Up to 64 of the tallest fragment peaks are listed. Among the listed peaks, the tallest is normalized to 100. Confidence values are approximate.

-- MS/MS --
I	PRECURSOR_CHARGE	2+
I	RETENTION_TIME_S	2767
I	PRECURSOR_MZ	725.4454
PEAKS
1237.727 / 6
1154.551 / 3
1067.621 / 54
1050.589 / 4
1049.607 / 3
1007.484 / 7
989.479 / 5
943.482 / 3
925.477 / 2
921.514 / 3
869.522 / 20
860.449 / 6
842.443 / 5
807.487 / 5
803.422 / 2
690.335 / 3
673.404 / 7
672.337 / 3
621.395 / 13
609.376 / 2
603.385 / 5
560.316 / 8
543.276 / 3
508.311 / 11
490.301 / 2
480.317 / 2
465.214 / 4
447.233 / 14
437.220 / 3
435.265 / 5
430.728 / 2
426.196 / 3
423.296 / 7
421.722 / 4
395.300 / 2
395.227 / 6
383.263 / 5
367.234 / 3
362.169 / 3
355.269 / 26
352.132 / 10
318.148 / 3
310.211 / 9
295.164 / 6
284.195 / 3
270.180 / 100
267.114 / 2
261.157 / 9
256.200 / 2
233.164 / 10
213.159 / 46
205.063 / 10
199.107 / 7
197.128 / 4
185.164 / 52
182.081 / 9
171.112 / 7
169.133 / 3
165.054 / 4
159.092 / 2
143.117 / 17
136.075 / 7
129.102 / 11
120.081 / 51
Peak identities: 261.16 y2 +NK; 447.23 y3 +W; 560.32 y4 +I; 673.40 y5 +L; 869.52 y7 +PV; 435.27 y7^2; 1067.62 y9 +PT; 1237.73 y11 +GI; 213.16 b2 +VI; 270.18 b3 +G; 383.26 b4 +I; 480.32 b5 +P; 129.10 y1-18; 1049.61 y9-18; 1050.59 y9-17; 185.16 a2; 355.27 a4; 143.12 internal-IG-28; 169.13 internal-PV-28; 171.11 internal-IG; 197.13 internal-PV; 199.11 internal-PT; 284.20 internal-IGI; 310.21 internal-PVL; 395.23 internal-PTPV; 423.30 internal-PVLI; 508.31 internal-PTPVL; 609.38 internal-PVLIW; 621.40 internal-PTPVLI; 159.09 Imm-W
Proposed peptide: VIGIPTPVLIWNK
Chance of being right: 99%
Mods: none
Formula: C71H116N16O16
Protein match: Insulin-like growth factor-binding protein 7 (IGFBP7, Q16270)
Protein positions: 183-195
Measured neutral mass: 1448.876 Da
Order taken from the database: V1-I2, P7-V8, N12-K13

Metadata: Biological source: Homo sapiens. Recorded for this sample: material: urine; clinical group: healthy; extract: protein fraction (ultrafiltration retentate, digested); fraction: fraction 3-5; method: LC-MS/MS, Q Exactive. MS2 fragmentation method: HCD.